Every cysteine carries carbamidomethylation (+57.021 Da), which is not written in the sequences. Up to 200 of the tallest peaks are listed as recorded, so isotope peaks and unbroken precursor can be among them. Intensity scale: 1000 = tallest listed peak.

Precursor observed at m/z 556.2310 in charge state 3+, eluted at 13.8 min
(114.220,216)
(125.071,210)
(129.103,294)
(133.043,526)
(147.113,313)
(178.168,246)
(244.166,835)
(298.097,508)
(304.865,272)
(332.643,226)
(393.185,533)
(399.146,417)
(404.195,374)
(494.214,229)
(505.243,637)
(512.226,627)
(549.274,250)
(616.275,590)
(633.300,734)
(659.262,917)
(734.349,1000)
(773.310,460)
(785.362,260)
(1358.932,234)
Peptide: CHTIM(+15.99)NCTQTCPK, probability 99%
Modifications: oxidation on M5
Elemental formula: C64H107N21O23S4
Theoretical neutral mass: 1665.6732 Da
Precursor error: -1.2 ppm
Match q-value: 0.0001
Organism: Mus musculus
Ions assigned: y1 +K = 147.11, y2 +P = 244.17, y3 +C = 404.20, y4 +T = 505.24, y5 +Q = 633.30, y6 +T = 734.35, b2 +CH = 298.10, b3 +T = 399.15, b4 +I = 512.23, b5 +M(+15.99) = 659.26, b6 +N = 773.31, y1-H2O = 129.10, y5-NH3 = 616.28, b4-H2O = 494.21, a1 = 133.04

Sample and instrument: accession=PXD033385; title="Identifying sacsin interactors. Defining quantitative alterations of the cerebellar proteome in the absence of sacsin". Organisms in this study: Homo sapiens and Mus musculus. Sample conditions: strain: C57BL/6; material: cerebellum; genotype: wild type; extract: whole tissue lysate (8 M urea); method: Orbitrap Exploris 480. enzyme=trypsin. How were the ions fragmented? By HCD.